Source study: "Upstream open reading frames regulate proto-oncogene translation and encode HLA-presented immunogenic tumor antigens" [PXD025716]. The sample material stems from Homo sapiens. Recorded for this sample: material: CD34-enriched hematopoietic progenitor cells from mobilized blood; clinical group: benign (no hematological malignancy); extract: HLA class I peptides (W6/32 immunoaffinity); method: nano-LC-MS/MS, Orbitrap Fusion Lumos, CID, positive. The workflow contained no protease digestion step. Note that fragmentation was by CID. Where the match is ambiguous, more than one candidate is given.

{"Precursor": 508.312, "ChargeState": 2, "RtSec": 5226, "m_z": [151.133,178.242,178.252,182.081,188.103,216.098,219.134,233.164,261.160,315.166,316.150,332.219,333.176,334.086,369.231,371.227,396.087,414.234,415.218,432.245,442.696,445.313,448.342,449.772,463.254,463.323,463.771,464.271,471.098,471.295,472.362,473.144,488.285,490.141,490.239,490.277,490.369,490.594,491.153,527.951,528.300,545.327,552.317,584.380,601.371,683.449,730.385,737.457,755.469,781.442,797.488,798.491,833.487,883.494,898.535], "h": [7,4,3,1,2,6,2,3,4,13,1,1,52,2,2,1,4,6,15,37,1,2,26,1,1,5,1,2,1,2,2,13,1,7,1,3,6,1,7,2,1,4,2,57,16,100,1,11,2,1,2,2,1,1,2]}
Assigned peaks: 219.134 -> y(2) +TV, 333.176 -> y(3) +N, 432.245 -> y(4) +V, 545.327 -> y(5) +I, 755.469 -> y(7) +PL, 261.160 -> b(2) +FL, 471.295 -> b(4) +PL, 584.380 -> b(5) +I, 683.449 -> b(6) +V, 797.488 -> b(7) +N, 898.535 -> b(8) +T, 315.166 -> y(3)-H2O, 316.150 -> y(3)-NH3, 414.234 -> y(4)-H2O, 415.218 -> y(4)-NH3, 528.300 -> y(5)-NH3, 737.457 -> y(7)-H2O, 233.164 -> a(2), 188.103 -> internal NT-CO, 216.098 -> internal NT
What it could be:
  FLPLIVNTV: 99%
Modifications: none | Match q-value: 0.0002 | Protein match: Intermembrane lipid transfer protein VPS13C (VPS13C, Q709C8) | Location: 2634-2642 | Measured neutral mass: 1014.609 Da | Order not fixed by the main ion series: F1-L2, P3-L4